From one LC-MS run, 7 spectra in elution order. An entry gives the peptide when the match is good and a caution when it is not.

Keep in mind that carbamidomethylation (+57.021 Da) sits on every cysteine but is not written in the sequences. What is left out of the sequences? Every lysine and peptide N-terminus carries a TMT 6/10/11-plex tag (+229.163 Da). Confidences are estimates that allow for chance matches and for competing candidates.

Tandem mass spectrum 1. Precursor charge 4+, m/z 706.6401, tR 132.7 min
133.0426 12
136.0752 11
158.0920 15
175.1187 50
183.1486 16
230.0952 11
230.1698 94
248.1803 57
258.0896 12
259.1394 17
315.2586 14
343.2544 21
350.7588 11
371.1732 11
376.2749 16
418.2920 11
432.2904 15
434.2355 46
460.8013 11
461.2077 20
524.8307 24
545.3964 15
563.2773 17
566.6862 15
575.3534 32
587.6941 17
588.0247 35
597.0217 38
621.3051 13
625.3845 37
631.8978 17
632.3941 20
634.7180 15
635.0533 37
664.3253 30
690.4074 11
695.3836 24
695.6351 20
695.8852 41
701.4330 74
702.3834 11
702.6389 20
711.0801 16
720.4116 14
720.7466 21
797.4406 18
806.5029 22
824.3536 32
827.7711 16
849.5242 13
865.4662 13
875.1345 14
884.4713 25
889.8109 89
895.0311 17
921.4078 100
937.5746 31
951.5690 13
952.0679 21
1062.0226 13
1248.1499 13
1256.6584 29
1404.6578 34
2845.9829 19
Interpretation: LKYGQTIRPICLPCTEGTTR at M+1 (0.99)
Modified residues: only the fixed ones; Precursor neutral mass: 2822.531 Da (M+1 peak)
Ions assigned: C(cam) immonium (133.0426), Y immonium (136.0752), y1-NH3 (158.0920), y1 (175.1187), internal-PC-CO (230.0952), intact tag (230.1698), internal-PC (258.0896), y2-NH3 (259.1394), a1 (315.2586), b1 (343.2544), b2²⁺ (350.7588), internal-PIC (371.1732), b3²⁺ (432.2904), y4 (434.2355), b4²⁺ (460.8013), y8²⁺ (461.2077), b5²⁺ (524.8307), y5 (563.2773), b6²⁺ (575.3534), b11³⁺ (597.0217), b7²⁺ (631.8978), b7²⁺+i (632.3941), b12³⁺ (634.7180), b12³⁺+i (635.0533), y6 (664.3253), b8-NH3²⁺ (701.4330), b14³⁺ (720.4116), b14³⁺+i (720.7466), b10-NH3²⁺ (806.5029), y7 (824.3536), b11²⁺ (895.0311), y8 (921.4078), b12²⁺ (951.5690), b12²⁺+i (952.0679), y18²⁺ (1062.0226), y12 (1404.6578)

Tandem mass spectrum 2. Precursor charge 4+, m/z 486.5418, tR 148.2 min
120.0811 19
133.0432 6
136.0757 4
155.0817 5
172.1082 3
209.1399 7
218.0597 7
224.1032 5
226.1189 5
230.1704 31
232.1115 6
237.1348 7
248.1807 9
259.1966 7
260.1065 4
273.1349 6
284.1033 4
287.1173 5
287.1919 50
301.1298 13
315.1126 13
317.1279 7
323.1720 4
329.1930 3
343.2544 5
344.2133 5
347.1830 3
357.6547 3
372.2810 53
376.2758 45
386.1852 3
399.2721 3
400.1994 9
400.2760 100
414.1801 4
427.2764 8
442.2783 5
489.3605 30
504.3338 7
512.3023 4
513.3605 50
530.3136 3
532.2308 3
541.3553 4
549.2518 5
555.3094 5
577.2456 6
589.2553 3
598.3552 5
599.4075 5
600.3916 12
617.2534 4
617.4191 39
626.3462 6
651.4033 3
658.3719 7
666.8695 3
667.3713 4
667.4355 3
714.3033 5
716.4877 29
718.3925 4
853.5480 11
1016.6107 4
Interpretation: GLLPGCVYHVQLK at M+1 (0.99)
Modified residues: only the fixed ones; Precursor neutral mass: 1942.138 Da (M+1 peak)
Ions assigned: C(cam) immonium (133.0432), Y immonium (136.0757), internal-PG (155.0817), internal-HV-CO (209.1399), internal-GC (218.0597), intact tag (230.1704), internal-CV-CO (232.1115), internal-HV (237.1348), a1 (259.1966), internal-CV (260.1065), internal-YH-CO (273.1349), b1 (287.1919), internal-YH (301.1298), internal-PGC (315.1126), internal-GCV (317.1279), a2 (372.2810), y1 (376.2758), internal-VYH (400.1994), b2 (400.2760), internal-PGCV (414.1801), y5²⁺ (427.2764), y2 (489.3605), b3 (513.3605), internal-PGCVY (577.2456), y3-H2O (599.4075), y3-NH3 (600.3916), y3 (617.4191), y9²⁺ (666.8695), y9²⁺+i (667.3713), b5 (667.4355), internal-PGCVYH (714.3033), y4 (716.4877), b11-H2O²⁺ (718.3925), y5 (853.5480), y6 (1016.6107)

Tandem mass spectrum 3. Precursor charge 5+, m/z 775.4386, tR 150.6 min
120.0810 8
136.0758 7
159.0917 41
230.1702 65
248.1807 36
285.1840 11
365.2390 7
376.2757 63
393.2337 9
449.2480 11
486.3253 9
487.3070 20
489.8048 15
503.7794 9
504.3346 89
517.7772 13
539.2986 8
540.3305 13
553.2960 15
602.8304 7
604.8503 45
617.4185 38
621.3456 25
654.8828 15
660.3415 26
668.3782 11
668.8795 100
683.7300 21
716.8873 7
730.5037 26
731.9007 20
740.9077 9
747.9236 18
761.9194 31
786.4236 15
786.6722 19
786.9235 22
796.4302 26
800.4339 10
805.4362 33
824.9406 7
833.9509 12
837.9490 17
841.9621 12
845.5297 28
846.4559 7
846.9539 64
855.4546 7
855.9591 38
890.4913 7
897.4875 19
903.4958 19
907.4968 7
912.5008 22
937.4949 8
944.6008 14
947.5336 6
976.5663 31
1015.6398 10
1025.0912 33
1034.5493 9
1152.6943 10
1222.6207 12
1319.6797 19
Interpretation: YLDKTEQWSTLPPETKDHAVDLIQK at M+1 (0.99)
Modified residues: only the fixed ones; Precursor neutral mass: 3872.157 Da (M+1 peak)
Ions assigned: Y immonium (136.0758), W immonium (159.0917), intact tag (230.1702), a1 (365.2390), y1 (376.2757), b1 (393.2337), y2-H2O (486.3253), y2-NH3 (487.3070), b4²⁺ (489.8048), y2 (504.3346), b5²⁺ (540.3305), b6²⁺ (604.8503), y3 (617.4185), b3 (621.3456), b7²⁺ (668.8795), y14³⁺ (683.7300), y4 (730.5037), b8²⁺ (761.9194), b9-H2O²⁺ (796.4302), internal-PETKD (800.4339), b9²⁺ (805.4362), y5 (845.5297), b10-H2O²⁺ (846.9539), b10²⁺ (855.9591), internal-PPETKD (897.4875), b11-H2O²⁺ (903.4958), b17³⁺ (907.4968), b11²⁺ (912.5008), internal-PETKDH (937.4949), y6 (944.6008), y13²⁺ (976.5663), y7 (1015.6398), y14²⁺ (1025.0912), y8 (1152.6943)

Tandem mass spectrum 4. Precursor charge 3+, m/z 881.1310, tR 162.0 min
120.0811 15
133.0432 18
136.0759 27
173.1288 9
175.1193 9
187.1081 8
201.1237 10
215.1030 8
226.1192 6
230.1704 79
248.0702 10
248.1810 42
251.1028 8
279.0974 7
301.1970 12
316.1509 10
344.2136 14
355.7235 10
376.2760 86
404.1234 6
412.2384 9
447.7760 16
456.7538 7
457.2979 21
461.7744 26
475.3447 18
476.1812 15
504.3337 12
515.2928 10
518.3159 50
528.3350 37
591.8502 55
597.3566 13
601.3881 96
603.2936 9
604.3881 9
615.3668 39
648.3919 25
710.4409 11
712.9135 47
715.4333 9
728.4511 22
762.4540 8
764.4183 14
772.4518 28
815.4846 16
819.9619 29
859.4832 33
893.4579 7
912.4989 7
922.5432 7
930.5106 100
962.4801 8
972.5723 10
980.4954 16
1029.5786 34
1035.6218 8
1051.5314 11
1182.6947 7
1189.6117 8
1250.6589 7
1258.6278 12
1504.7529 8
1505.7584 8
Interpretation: NLASLSDVCSIDYISGNPQK at M+2 (0.99)
Modified residues: only the fixed ones; Precursor neutral mass: 2640.371 Da (M+2 peak)
Ions assigned: C(cam) immonium (133.0432), Y immonium (136.0759), internal-SL-CO (173.1288), internal-DV-CO (187.1081), internal-SL (201.1237), internal-DV (215.1030), internal-PQ (226.1192), intact tag (230.1704), internal-CS (248.0702), internal-DY-CO (251.1028), internal-DY (279.0974), y3²⁺ (301.1970), internal-LSD (316.1509), b1 (344.2136), y1 (376.2760), b2 (457.2979), internal-CSID (476.1812), y2 (504.3337), b3 (528.3350), b4-H2O (597.3566), y3 (601.3881), b4 (615.3668), b5-H2O (710.4409), y4 (715.4333), b5 (728.4511), y5 (772.4518), b6 (815.4846), y6 (859.4832), b7-H2O (912.4989), b7 (930.5106), y7 (972.5723), b8 (1029.5786), b9 (1189.6117), y9 (1250.6589), b10-H2O (1258.6278), b12 (1504.7529), b12+i (1505.7584)

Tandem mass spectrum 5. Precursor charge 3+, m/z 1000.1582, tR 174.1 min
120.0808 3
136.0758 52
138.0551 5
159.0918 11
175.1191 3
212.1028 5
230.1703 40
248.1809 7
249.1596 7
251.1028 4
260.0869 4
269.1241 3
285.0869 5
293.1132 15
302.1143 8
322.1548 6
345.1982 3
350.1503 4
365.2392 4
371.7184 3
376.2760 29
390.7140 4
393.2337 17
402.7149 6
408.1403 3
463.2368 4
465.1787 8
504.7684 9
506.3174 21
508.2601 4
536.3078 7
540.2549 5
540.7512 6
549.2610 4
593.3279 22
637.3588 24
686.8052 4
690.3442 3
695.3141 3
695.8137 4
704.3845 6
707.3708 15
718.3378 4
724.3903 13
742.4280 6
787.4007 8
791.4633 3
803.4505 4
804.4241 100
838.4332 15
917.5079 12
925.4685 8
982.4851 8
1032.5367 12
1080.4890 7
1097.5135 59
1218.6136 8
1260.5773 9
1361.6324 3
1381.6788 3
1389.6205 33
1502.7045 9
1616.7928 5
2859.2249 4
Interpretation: YIMSNSGDYEILYWDIPNGCK at M+2 (0.99)
Modified residues: only the fixed ones; Precursor neutral mass: 2997.453 Da (M+2 peak)
Ions assigned: Y immonium (136.0758), W immonium (159.0918), internal-PN (212.1028), intact tag (230.1703), internal-SGD (260.0869), internal-PNG (269.1241), internal-YE (293.1132), internal-WD (302.1143), internal-YW-CO (322.1548), internal-YW (350.1503), a1 (365.2392), y1 (376.2760), b1 (393.2337), y5²⁺ (402.7149), internal-DYE (408.1403), internal-LYW (463.2368), internal-YWD (465.1787), b2 (506.3174), y7-NH3²⁺ (508.2601), y2 (536.3078), y3 (593.3279), b3 (637.3588), y4-NH3 (690.3442), y4 (707.3708), b4 (724.3903), y5-NH3 (787.4007), y5 (804.4241), b5 (838.4332), y6 (917.5079), b6 (925.4685), b7 (982.4851), y7 (1032.5367), b8-NH3 (1080.4890), b8 (1097.5135), y8 (1218.6136), b9 (1260.5773), a10 (1361.6324), y9 (1381.6788), b10 (1389.6205), b11 (1502.7045)

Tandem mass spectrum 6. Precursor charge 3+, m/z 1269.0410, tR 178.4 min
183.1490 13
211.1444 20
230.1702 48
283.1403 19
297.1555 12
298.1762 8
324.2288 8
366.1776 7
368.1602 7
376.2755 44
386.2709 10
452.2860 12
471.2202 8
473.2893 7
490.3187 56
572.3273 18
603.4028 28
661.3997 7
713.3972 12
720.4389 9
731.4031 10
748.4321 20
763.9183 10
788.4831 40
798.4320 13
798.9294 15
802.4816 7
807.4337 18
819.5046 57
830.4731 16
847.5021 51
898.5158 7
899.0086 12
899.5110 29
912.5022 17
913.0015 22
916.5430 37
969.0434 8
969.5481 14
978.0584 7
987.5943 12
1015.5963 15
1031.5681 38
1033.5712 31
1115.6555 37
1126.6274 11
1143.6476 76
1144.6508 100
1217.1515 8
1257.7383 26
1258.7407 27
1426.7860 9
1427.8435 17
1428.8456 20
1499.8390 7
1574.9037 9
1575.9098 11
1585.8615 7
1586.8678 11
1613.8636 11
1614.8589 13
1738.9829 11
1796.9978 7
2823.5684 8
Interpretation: RFQSVPAQPGQTSPLLQ[Deamidated]YFGILLDQGQLNK at M+2 (0.55) / RFQSVPAQPGQTSPLLQYFGILLDQGQLNK at M+3 (0.30)
Deamidation and a 13C precursor both add about 1 Da.
Precursor neutral mass: 3804.101 Da (M+2 peak)
Ions assigned, assuming the first: internal-PL-CO (183.1490), internal-PL (211.1444), intact tag (230.1702), internal-QPG (283.1403), internal-PAQ (297.1555), internal-SPL (298.1762), internal-PLL (324.2288), internal-YFG (368.1602), y1 (376.2755), b1 (386.2709), internal-PGQTS (471.2202), y2-NH3 (473.2893), y2 (490.3187), b8²⁺ (572.3273), y3 (603.4028), b3 (661.3997), b11²⁺ (713.3972), a4 (720.4389), b4-NH3 (731.4031), b4 (748.4321), b12²⁺ (763.9183), y5 (788.4831), b13-H2O²⁺ (798.4320), b13-H2O²⁺+i (798.9294), b13²⁺ (807.4337), a5 (819.5046), b5-NH3 (830.4731), b5 (847.5021), y6-NH3 (899.5110), b15²⁺ (912.5022), b15²⁺+i (913.0015), y6 (916.5430), b16²⁺ (969.0434), b16²⁺+i (969.5481), a7 (987.5943), b7 (1015.5963), y7 (1031.5681), b17²⁺ (1033.5712), a8 (1115.6555), b8-NH3 (1126.6274), b8 (1143.6476), y8 (1144.6508), b20²⁺ (1217.1515), y9 (1257.7383), y9+i (1258.7407), y11 (1427.8435), y11+i (1428.8456), y12 (1574.9037), y12+i (1575.9098), a13 (1585.8615), a13+i (1586.8678), b13 (1613.8636), b13+i (1614.8589)

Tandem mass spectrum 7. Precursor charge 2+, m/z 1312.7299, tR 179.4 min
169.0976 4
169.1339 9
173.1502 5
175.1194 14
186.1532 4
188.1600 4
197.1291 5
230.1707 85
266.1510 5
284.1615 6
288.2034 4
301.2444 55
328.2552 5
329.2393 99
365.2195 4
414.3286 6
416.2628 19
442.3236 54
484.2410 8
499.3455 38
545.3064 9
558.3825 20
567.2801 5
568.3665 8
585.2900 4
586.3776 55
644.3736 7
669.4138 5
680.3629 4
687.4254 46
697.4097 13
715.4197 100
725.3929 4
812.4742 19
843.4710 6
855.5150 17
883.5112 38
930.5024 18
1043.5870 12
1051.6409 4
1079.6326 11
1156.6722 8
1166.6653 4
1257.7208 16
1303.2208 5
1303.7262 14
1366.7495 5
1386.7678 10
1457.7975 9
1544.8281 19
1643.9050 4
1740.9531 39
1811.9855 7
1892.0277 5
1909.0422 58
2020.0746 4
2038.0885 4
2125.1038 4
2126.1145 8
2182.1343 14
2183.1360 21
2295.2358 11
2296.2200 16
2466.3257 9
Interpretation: VLGSEPAPVSAETLLSQAVEQLR at M+1 (0.99)
Modified residues: only the fixed ones; Precursor neutral mass: 2623.445 Da (M+1 peak)
Ions assigned: internal-PA (169.0976), internal-PV-CO (169.1339), y1 (175.1194), internal-PV (197.1291), intact tag (230.1707), internal-PAP (266.1510), internal-PVS (284.1615), y2 (288.2034), a1 (301.2444), b1 (329.2393), internal-PAPV (365.2195), a2 (414.3286), y3 (416.2628), b2 (442.3236), internal-PVSAE (484.2410), b3 (499.3455), y4 (545.3064), a4 (558.3825), b4-H2O (568.3665), internal-PVSAET (585.2900), b4 (586.3776), y5 (644.3736), a5 (687.4254), b5-H2O (697.4097), b5 (715.4197), b6 (812.4742), y7 (843.4710), a7 (855.5150), b7 (883.5112), y8 (930.5024), y9 (1043.5870), a9 (1051.6409), b9 (1079.6326), y10 (1156.6722), b10 (1166.6653), y11 (1257.7208), prec-H2O²⁺ (1303.2208), prec-NH3²⁺ (1303.7262), b12 (1366.7495), y12 (1386.7678), y13 (1457.7975), y14 (1544.8281), y15 (1643.9050), y16 (1740.9531), y17 (1811.9855), b17-NH3 (1892.0277), b17 (1909.0422), y19-H2O (2020.0746), y19 (2038.0885), y20 (2125.1038), y20+i (2126.1145), y21 (2182.1343), y21+i (2183.1360), y22 (2295.2358), y22+i (2296.2200)

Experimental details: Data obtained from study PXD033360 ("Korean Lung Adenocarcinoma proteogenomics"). Species: Homo sapiens. Conditions of this sample: material: lung tissue; clinical group: never-smoker lung adenocarcinoma without EGFR or ALK alteration; extract: tryptic peptides, high-pH reversed-phase fraction, global proteome; fraction: 1. Protease used: trypsin. MS2 spectra: HCD, acquired on Q Exactive.